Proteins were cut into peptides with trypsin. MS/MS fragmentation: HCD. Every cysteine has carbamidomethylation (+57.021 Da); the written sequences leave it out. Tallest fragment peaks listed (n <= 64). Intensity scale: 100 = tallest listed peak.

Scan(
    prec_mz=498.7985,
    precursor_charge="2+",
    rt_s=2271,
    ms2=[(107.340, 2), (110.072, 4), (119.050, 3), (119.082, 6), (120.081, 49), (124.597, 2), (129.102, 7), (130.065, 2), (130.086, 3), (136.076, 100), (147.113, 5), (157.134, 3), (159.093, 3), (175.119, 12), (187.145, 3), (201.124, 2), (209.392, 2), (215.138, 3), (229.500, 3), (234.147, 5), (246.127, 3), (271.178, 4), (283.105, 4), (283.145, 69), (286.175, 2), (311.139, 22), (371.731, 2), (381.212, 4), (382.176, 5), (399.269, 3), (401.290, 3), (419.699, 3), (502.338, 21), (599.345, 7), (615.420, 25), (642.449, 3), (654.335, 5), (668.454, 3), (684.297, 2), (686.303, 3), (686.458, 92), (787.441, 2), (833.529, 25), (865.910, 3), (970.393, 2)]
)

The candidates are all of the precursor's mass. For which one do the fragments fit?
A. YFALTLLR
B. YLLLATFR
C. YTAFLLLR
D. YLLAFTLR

A
Totals of matched b and y ions: 8 for A, 2 for B, 3 for C and 2 for D.

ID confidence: 99%
Labelled peaks:
imm(F): 120.081
imm(Y): 136.076
y1: 175.119
int LT-CO: 187.145
int LT: 215.138
y2-NH3: 271.178
a2: 283.145
int ALT: 286.175
b2: 311.139
b3: 382.176
y3: 401.290
y4: 502.338
y5: 615.420
y6-H2O: 668.454
y6: 686.458
y7: 833.529